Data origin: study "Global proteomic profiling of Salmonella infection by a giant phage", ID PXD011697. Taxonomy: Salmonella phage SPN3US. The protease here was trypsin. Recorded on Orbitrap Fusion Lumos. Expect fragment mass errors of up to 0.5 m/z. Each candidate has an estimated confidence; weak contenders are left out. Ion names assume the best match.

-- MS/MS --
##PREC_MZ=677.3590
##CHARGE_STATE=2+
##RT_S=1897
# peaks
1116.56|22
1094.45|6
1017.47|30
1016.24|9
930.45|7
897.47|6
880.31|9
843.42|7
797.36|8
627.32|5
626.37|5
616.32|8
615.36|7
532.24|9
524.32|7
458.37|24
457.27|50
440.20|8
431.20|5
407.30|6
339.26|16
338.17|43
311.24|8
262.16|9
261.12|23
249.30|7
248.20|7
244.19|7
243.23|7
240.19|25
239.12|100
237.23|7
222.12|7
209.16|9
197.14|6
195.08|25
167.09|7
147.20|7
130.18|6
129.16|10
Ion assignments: 147.20 y1, 261.12 y2, 457.27 y4, 615.36 y6, 239.12 b2, 338.17 b3, 626.37 b7, 897.47 b10, 129.16 y1-H2O, 243.23 y2-H2O, 440.20 y4-NH3, 222.12 b2-NH3, 407.30 b4-H2O
Top hit: THVSSGGLGTPVNK
Est. probability: 0.99
Close rivals: none
Molecular formula: C57H96N18O20 | Precursor error: -1.0 ppm | Cleavages seen: 7 of 13 | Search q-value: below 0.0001 | From protein: Uncharacterized protein (SPN3US_0010, G5DEA3) | Location: 60-73 | Organism: Salmonella phage | Neutral mass: 1352.703 Da | Order not fixed by the main ion series: T1-H2, S4-G7, G9-T10, P11-V12